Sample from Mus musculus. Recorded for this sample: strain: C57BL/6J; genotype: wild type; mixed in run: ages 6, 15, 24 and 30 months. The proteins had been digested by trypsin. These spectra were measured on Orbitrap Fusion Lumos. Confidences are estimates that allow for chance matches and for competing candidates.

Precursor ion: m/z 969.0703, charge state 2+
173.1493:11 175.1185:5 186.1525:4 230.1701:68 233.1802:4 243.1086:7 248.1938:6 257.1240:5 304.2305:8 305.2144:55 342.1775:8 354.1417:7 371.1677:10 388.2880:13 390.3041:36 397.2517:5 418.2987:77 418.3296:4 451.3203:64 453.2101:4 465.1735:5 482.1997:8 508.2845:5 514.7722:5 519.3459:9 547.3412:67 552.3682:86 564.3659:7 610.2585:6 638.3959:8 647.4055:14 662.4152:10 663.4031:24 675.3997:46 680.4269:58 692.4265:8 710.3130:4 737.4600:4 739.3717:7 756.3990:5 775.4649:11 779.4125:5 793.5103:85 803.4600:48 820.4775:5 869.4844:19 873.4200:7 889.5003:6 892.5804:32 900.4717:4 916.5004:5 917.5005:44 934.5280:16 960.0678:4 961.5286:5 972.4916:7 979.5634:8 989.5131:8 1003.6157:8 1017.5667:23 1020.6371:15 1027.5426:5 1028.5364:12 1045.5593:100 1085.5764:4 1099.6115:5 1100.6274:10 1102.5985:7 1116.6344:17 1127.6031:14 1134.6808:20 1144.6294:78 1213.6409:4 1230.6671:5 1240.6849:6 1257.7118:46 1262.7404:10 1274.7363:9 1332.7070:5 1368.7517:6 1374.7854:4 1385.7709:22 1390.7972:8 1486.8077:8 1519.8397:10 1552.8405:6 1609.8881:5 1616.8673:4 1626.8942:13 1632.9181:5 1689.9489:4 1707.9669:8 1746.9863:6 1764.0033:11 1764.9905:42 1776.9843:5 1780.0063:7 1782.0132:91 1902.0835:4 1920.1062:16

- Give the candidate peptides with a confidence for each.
  (+304.21)-LEQQNQVLQTK(+304.21)
Reliability: 99%

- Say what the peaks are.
  b6 = 1045.5593, y2 = 552.3682, y4 = 793.5103, b7 = 1144.6294, b1 = 418.2987, b2 = 547.3412, y1 = 451.3203, y3 = 680.4269, intact tag = 305.2144, b4 = 803.4600, b8 = 1257.7118, b3 = 675.3997, b5 = 917.5005, a1 = 390.3041, y5 = 892.5804, y3-NH3 = 663.4031, a6 = 1017.5667, b9 = 1385.7709, y7 = 1134.6808, a7 = 1116.6344, y6 = 1020.6371, b7-NH3 = 1127.6031, a3 = 647.4055, b6-NH3 = 1028.5364, a4 = 775.4649, internal QQN = 371.1677, y8 = 1262.7404, y3-H2O = 662.4152, y10 = 1519.8397, a2 = 519.3459, b10 = 1486.8077, y6-NH3 = 1003.6157, internal NQV = 342.1775, y9 = 1390.7972, internal QN = 243.1086, a5 = 889.5003, b9-NH3 = 1368.7517, b8-NH3 = 1240.6849, b6-H2O = 1027.5426, internal QQ = 257.1240, prec-H2O++ = 960.0678, b5-NH3 = 900.4717